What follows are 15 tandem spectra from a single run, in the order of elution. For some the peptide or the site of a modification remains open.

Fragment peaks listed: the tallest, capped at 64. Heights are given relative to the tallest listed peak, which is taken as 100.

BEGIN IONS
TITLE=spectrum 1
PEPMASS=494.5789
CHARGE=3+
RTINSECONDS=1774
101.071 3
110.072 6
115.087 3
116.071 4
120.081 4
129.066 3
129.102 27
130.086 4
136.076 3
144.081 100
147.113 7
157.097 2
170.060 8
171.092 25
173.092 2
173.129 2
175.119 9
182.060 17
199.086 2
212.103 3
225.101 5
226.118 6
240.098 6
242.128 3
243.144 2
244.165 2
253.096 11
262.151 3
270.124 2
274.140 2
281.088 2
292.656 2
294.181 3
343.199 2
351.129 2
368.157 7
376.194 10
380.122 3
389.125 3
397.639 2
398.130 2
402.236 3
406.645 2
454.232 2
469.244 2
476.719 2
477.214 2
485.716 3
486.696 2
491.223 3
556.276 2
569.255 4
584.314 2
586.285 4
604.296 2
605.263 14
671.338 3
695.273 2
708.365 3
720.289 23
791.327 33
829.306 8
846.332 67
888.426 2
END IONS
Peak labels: b2-H2O (226.118), b5 (586.285), b5-NH3 (569.255), y1 (116.071), Imm-Q (101.071), y6 (671.338), y4-H2O (469.244), y5(2+) (292.656), b3 (343.199), b4-H2O (454.232), y2 (244.165)
Peptide call: DKVENPQSPENKP
Est. probability: 0.85
Close rivals: something else (confidence 0.15)
Species: Mus musculus

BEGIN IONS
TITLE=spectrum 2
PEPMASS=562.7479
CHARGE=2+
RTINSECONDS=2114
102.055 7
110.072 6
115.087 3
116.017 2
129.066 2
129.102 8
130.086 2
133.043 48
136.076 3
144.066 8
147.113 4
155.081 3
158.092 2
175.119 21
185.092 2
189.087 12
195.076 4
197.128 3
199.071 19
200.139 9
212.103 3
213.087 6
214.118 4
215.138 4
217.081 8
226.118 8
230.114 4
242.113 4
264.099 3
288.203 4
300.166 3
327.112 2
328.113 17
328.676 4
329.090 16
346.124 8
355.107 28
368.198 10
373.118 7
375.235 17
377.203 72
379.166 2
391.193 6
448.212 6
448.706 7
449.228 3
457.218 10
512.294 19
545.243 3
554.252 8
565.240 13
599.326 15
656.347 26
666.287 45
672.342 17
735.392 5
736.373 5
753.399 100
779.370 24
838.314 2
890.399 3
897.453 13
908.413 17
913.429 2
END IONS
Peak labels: y5 (666.287), y6 (779.370), y1 (175.119), b2-H2O (199.071), b3-H2O (328.113), y7 (908.413), y4 (565.240), a2 (189.087), b2 (217.081), b3 (346.124), Imm-E (102.055), y3 (391.193), y7-H2O (890.399), y1-NH3 (158.092)
Peptide call: DTEITC[Propionamide]SER
Est. probability: 0.90
Close rivals: nothing close
Species: Mus musculus

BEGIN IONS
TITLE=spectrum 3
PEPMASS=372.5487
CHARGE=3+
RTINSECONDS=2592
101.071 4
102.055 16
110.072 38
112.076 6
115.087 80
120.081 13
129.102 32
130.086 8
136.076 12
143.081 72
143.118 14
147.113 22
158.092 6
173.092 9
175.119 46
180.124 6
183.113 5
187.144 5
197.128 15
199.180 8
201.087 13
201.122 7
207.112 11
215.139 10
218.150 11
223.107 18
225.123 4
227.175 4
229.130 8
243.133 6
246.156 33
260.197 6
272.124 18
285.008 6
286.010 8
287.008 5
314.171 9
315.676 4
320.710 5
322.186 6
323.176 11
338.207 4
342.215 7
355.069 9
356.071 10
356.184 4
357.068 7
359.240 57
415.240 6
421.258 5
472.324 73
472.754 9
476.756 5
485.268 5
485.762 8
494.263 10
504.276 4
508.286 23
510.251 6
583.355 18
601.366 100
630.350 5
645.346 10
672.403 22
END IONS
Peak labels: y1 (175.119), Imm-H (110.072), y4 (508.286), b2-H2O(2+) (120.081), y5(2+) (323.176), y8(2+) (494.263), y5 (645.346), y5-H2O(2+) (314.171), y8-NH3(2+) (485.762), y1-NH3 (158.092), y2 (322.186), y3 (421.258), y8-H2O(2+) (485.268), Imm-Q (101.071)
Peptide call: KQTIHSVFR
Est. probability: 0.99
Close rivals: nothing close
Species: Mus musculus

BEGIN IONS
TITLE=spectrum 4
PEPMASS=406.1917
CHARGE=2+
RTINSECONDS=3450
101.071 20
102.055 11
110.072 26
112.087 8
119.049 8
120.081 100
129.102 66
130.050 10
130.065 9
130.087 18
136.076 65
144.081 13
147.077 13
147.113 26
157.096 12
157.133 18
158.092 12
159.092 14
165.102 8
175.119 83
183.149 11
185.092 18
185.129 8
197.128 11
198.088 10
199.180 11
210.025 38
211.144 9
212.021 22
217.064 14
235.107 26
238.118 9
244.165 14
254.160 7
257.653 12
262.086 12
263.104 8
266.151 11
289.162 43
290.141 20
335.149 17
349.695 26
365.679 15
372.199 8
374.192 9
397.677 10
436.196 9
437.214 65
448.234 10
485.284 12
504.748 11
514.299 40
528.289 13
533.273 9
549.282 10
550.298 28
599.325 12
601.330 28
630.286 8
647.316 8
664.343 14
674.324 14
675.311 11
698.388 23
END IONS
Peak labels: Imm-F (120.081), y1 (175.119), y3 (437.214), y4 (550.298), y6 (664.343), b3 (262.086), y1-NH3 (158.092), parent-NH3(2+) (397.677), b3-CH4SO (198.088), y4-NH3 (533.273), parent-CH4SO(2+) (374.192), Imm-R-NH3 (112.087), y6-NH3 (647.316)
Peptide call: M[Oxidation]GGLFS[Formyl]R
Est. probability: 0.90
Close rivals: nothing close
Species: Mus musculus

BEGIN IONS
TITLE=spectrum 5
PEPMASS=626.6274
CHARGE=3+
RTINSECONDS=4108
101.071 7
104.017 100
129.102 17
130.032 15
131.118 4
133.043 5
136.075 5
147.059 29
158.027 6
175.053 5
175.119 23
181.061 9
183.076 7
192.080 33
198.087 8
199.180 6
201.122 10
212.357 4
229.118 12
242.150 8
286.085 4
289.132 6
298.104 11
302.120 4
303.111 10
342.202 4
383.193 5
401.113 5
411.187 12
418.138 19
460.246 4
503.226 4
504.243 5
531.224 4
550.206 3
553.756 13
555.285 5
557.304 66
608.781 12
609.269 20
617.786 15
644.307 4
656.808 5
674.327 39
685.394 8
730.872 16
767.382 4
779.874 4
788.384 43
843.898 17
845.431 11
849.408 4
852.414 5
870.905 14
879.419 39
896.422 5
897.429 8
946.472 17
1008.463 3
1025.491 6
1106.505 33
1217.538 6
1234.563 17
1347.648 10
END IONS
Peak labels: y5 (557.304), y13(2+) (788.384), y11(2+) (674.327), y9 (1106.505), a1 (147.059), y1 (175.119), y10-NH3(2+) (609.269), b3 (418.138), y8 (946.472), y14-NH3(2+) (843.898), y10 (1234.563), y12(2+) (730.872), y10(2+) (617.786), y9(2+) (553.756), DI internal (229.118), y10-H2O(2+) (608.781), y7 (845.431), DI-CO internal (201.122), b2 (303.111), y11 (1347.648), y6 (685.394), LQ internal (242.150), Imm-Q (101.071), C[Carbamidomethyl]K internal (289.132), y10-NH3 (1217.538), Imm-C(cam) (133.043), y14(2+) (852.414), PGLD internal (383.193), b3-NH3 (401.113), y13-NH3(2+) (779.874), b4 (531.224), y4 (460.246), b2-NH3 (286.085), a4 (503.226), DIL internal (342.202), b5 (644.307), C[Carbamidomethyl]TC[Carbamidomethyl]K internal (550.206)
Peptide call: C[Propionamide]QDILQC[Carbamidomethyl]TC[Carbamidomethyl]KPGLDR
Est. probability: 0.90
Close rivals: nothing close
Species: Mus musculus

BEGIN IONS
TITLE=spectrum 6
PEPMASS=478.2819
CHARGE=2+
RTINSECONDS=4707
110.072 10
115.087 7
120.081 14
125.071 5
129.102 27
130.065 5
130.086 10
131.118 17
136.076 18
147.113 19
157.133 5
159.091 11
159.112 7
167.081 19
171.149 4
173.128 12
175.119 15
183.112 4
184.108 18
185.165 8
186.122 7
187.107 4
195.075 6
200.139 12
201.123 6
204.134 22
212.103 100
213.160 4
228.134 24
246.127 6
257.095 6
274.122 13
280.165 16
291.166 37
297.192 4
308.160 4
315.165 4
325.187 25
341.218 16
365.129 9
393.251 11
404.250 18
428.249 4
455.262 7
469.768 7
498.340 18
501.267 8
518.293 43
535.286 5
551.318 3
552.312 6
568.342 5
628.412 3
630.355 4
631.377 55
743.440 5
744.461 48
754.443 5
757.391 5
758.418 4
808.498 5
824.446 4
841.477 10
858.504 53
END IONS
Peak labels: b2 (212.103), y6 (631.377), y8 (858.504), y7 (744.461), y5 (518.293), y3 (291.166), y1-H2O (129.102), b3 (325.187), NI internal (228.134), y2 (204.134), y1 (147.113), a2 (184.108), y4 (404.250), NIL internal (341.218), LS-CO internal (173.128), NI-CO internal (200.139), y1-NH3 (130.086), y8-NH3 (841.477), y5-NH3 (501.267), y2-H2O (186.122), NILN internal (455.262), parent-NH3(2+) (469.768), b2-NH3 (195.075), LS internal (201.123), b5 (552.312), b5-NH3 (535.286), y2-NH3 (187.107), b3-NH3 (308.160), NLS internal (315.165), LS-H2O internal (183.112), LNLS internal (428.249), a3 (297.192)
Peptide call: PNILNLSGK
Est. probability: 0.99
Close rivals: nothing close
Species: Mus musculus

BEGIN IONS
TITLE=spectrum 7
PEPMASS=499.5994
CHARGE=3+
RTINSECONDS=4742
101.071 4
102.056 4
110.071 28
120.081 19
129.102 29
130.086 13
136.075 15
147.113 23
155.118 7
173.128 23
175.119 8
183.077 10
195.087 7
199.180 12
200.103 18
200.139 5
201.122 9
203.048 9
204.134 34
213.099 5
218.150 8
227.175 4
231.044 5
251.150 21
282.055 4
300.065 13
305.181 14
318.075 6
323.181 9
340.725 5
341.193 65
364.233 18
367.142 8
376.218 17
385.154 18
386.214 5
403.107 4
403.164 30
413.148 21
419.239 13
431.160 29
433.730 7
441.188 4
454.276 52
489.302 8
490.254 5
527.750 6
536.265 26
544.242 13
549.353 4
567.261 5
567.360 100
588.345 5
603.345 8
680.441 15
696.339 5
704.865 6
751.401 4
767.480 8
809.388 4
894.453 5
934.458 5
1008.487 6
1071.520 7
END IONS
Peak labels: y1-H2O (129.102), Imm-H (110.071), y10(2+) (536.265), y1 (147.113), Imm-F (120.081), b2 (200.103), IIH internal (364.233), y4 (376.218), y3 (305.181), y1-NH3 (130.086), b2-NH3 (183.077), y2-NH3 (201.122), y2 (218.150), y5 (489.302), y6 (603.345), y10 (1071.520), b9 (1008.487), y10-NH3(2+) (527.750), y13-NH3(2+) (704.865), b8 (894.453), y2-H2O (200.139), y9 (934.458), Imm-Q (101.071)
Peptide call: AQIIHD[Dehydrated]SFNLASAK
Est. probability: 0.60
Close rivals: AQIIHDS[Dehydrated]FNLASAK (confidence 0.25)
The fragments leave the site open.
Species: Mus musculus

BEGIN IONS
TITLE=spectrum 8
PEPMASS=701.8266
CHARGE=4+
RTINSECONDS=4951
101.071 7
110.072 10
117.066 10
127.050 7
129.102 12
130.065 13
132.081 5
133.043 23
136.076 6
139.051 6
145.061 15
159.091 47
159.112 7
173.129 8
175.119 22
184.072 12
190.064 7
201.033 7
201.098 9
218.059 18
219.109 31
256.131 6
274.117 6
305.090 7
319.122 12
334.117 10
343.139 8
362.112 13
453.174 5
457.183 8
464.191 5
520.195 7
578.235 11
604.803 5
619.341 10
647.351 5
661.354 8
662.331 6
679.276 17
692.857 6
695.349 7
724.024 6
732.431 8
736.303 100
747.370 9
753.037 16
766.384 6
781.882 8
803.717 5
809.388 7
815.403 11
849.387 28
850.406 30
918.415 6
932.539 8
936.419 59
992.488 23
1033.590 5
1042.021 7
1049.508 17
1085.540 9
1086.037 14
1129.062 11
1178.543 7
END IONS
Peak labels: none made
Peptide call: unknown

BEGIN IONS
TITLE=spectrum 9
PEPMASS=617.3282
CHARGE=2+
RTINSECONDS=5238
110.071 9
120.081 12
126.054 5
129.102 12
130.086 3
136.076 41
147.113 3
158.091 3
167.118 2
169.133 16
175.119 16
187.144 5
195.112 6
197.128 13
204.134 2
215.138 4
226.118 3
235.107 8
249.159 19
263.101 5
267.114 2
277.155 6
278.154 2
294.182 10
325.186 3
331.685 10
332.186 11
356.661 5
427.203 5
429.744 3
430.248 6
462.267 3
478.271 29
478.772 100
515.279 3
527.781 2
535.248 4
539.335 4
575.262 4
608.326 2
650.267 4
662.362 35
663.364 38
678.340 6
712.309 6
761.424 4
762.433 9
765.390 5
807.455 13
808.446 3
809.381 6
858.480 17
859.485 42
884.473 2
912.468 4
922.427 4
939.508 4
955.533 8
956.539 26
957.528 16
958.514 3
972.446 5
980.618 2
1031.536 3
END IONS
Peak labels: y1 (175.119), y6 (807.455), Imm-F (120.081), b4 (427.203), b7 (765.390), b8 (912.468), y1-NH3 (158.091), a8 (884.473), parent-H2O(2+) (608.326)
Peptide call: [Formyl]-QGGRPIQFFR
Est. probability: 0.35
Close rivals: something else (confidence 0.65)

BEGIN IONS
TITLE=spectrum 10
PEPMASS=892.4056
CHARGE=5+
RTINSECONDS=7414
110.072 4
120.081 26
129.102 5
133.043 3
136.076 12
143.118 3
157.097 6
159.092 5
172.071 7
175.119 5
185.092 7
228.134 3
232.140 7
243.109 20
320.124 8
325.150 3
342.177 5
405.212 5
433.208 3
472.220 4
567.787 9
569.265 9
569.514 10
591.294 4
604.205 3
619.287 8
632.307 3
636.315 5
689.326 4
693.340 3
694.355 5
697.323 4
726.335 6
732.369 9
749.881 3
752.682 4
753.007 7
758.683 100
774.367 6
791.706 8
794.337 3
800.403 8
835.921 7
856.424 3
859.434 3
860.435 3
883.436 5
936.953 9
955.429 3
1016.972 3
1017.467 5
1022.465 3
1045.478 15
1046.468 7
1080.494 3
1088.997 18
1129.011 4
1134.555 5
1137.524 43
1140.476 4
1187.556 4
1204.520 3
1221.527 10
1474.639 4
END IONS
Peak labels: Imm-F (120.081), NGA internal (243.109), Imm-Y (136.076), b10 (1221.527), b6 (732.369), b5 (619.287), b3 (320.124), y2 (232.140), y1 (175.119), VNGA internal (342.177), a4 (405.212), y6 (694.355), Imm-W (159.092), Imm-H (110.072), a5 (591.294), b13-H2O (1474.639), DGLW internal (472.220), PSGC[Carbamidomethyl]SD internal (604.205), GAV internal (228.134), Imm-C(cam) (133.043), PSSFVN internal (632.307), b4 (433.208)
Peptide call: FDGLWIDMNEPSSFVNGAVPSGC[Carbamidomethyl]SDATLNH[Carbamidomethyl]PPYMPHVEGR
Est. probability: 0.20
Close rivals: FDGLWIDMNEPSSFVNGAVPSGC[Carbamidomethyl]SDATLNHPPYM[Carbamidomethyl]PHVEGR (confidence 0.10); something else (confidence 0.70)
The fragments leave the site open.

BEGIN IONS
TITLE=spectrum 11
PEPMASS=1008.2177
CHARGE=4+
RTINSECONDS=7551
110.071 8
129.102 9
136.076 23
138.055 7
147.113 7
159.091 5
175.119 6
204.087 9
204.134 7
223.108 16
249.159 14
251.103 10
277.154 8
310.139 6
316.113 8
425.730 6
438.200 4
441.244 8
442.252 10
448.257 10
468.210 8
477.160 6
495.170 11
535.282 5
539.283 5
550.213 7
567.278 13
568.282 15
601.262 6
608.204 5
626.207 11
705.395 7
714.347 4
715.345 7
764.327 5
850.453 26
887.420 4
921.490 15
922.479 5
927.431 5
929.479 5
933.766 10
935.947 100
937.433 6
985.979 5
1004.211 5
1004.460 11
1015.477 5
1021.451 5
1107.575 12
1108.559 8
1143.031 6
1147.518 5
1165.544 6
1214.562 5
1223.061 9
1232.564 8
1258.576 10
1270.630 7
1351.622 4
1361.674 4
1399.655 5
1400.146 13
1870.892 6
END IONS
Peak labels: Imm-Y (136.076), a2 (249.159), y25(2+)+i (1400.146), y4 (448.257), y1-H2O (129.102), b2 (277.154), Imm-H (110.071), b10 (1232.564), y7 (705.395), y2 (204.134), y1 (147.113), y25(2+) (1399.655), b10-H2O (1214.562), y5 (535.282), y9 (929.479), Imm-W (159.091), y15-H2O(2+) (764.327)
Peptide call: YLTLTHNC[Propionamide]NTPWADNWLVDRGDDEAESHGLSPFGK
Est. probability: 0.35
Close rivals: something else (confidence 0.65)

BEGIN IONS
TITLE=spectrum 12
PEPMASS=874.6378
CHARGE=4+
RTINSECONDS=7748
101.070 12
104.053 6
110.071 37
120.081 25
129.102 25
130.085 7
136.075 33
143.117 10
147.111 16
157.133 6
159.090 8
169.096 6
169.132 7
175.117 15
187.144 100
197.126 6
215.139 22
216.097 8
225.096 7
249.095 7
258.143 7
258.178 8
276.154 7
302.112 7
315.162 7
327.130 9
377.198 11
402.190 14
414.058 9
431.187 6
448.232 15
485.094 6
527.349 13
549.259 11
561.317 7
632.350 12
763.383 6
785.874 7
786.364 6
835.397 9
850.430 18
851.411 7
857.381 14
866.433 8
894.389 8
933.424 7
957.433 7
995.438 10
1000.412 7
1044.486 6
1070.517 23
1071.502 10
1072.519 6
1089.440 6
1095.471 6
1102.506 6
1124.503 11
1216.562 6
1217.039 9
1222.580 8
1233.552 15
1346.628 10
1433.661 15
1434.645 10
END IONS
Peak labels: a2 (187.144), Imm-H (110.071), Imm-Y (136.075), y1-H2O (129.102), y10 (1070.517), b2 (215.139), y8 (850.430), y1 (147.111), y4 (448.232), y13 (1433.661), y11 (1233.552), y22(3+) (857.381), Imm-Q (101.070), y6 (632.350), y3 (377.198), y25(2+) (1434.645), y12 (1346.628), C[Trioxidation]M[Oxidation]D internal (414.058), y15(2+) (835.397), y21(2+) (1217.039), Imm-W (159.090), y14(2+) (785.874), y5 (561.317), y2-H2O (258.143), y1-NH3 (130.085), HS internal (225.096), y2 (276.154), b2-H2O (197.126), C[Trioxidation]M[Oxidation]DA internal (485.094), y7 (763.383), y11-NH3 (1216.562), Imm-M (104.053)
Peptide call: TLC[Trioxidation]M[Oxidation]DAVQHWGNQYDVHSLYGYSMAIATEK
Est. probability: 0.30
Close rivals: something else (confidence 0.70)

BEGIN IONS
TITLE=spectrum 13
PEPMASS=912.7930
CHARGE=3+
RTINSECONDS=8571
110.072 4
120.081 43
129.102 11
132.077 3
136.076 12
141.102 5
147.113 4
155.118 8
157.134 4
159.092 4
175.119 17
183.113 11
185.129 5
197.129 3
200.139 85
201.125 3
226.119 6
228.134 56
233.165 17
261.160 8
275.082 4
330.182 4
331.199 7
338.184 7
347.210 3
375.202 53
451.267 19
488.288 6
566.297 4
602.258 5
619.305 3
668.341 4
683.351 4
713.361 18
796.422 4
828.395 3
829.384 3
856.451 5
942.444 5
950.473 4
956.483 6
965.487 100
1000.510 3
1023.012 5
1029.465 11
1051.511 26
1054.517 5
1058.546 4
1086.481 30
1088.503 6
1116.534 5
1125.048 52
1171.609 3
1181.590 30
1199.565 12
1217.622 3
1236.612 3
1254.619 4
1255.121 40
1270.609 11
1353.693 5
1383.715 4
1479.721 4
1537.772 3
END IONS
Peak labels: a2 (200.139), b2 (228.134), b3 (375.202), y20(2+) (1125.048), Imm-F (120.081), y22(2+) (1255.121), y21(2+) (1181.590), y9 (1086.481), y19(2+) (1051.511), y3 (451.267), y5 (713.361), y1 (175.119), IF-CO internal (233.165), y10 (1199.565), Imm-Y (136.076), LS-H2O internal (183.113), y8 (1029.465), y11 (1270.609), IF internal (261.160), y2 (338.184), b4 (488.288), PQ internal (226.119), y18(2+) (1023.012), IA internal (185.129), b12 (1353.693), b9 (1054.517), y7 (942.444), y20-NH3(2+) (1116.534), y12 (1383.715), y4 (566.297), y12-H2O(2+) (683.351), b11 (1254.619), IA-CO internal (157.134), LS internal (201.125), b11-H2O (1236.612), b7 (829.384), a3 (347.210), y6 (828.395)
Peptide call: NIFIFGDPQLSVIALGSNDFDIYR with a sodium ion in place of a proton (+21.982 Da); the site is not settled
Est. probability: 0.90
Close rivals: nothing close
Species: Mus musculus

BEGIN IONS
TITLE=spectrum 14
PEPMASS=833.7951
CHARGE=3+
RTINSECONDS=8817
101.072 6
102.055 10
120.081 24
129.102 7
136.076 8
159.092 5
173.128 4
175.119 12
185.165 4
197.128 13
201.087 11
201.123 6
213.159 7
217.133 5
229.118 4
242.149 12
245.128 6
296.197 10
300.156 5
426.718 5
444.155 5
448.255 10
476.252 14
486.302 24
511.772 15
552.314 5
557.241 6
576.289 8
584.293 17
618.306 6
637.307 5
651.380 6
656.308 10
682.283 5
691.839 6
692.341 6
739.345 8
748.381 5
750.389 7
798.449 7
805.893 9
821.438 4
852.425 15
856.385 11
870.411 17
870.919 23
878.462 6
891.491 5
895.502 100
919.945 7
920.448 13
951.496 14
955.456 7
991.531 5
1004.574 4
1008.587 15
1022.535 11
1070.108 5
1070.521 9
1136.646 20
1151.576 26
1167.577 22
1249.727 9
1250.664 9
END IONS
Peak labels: y7 (895.502), b11 (1151.576), Imm-F (120.081), y9 (1136.646), y8 (1008.587), b8 (852.425), b9 (951.496), b2 (197.128), y1 (175.119), LQ internal (242.149), b10 (1022.535), AE internal (201.087), Imm-E (102.055), y7(2+) (448.255), b3 (296.197), PC[Carbamidomethyl]GELV internal (656.308), y10 (1249.727), Imm-Y (136.076), b7 (739.345), LV internal (213.159), y6 (798.449), PF internal (245.128), Imm-Q (101.072), y5 (651.380), PC[Carbamidomethyl]GEL internal (557.241), EV-CO internal (201.123), GEL internal (300.156), PC[Carbamidomethyl]GE internal (444.155), y4 (552.314), PF-CO internal (217.133), EV internal (229.118), LV-CO internal (185.165)
Peptide call: PVVPC[Carbamidomethyl]GELVAEVLQIPFVYTLR
Est. probability: 0.99
Close rivals: nothing close
Species: Mus musculus

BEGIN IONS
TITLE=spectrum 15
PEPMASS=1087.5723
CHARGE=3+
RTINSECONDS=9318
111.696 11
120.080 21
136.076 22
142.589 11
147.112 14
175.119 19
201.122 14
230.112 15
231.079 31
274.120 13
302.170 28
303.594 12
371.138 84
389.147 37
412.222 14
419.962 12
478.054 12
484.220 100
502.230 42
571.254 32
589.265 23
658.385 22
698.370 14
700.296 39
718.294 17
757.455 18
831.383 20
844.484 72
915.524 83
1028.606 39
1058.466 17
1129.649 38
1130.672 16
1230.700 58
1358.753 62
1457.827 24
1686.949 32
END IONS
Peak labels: b5-H2O (484.220), b4-H2O (371.138), y8 (915.524), y7 (844.484), y12 (1358.753), y11 (1230.700), b5 (502.230), b7-H2O (700.296), y9 (1028.606), y10 (1129.649), b4 (389.147), b6-H2O (571.254), b2 (231.079), TVT internal (302.170), y13 (1457.827), b6 (589.265), y5 (658.385), b8 (831.383), y1 (175.119), y6 (757.455), b11-H2O (1058.466), QT internal (230.112), SL internal (201.122), a3 (274.120)
Peptide call: [Formyl]-MAASLSELSGTVAQTVTQVQTTLASVQELLR
Est. probability: 0.90
Close rivals: nothing close
Species: Mus musculus

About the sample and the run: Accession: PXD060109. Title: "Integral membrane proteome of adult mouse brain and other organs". The sample is from Mus musculus. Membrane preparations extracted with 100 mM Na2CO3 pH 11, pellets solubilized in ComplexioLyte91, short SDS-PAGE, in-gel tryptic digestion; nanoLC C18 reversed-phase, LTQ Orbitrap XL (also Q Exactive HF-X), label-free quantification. Sample conditions: genotype: wild type; material: intestine; extract: integral membrane fraction (carbonate-extracted); time: adult. Digestion: trypsin.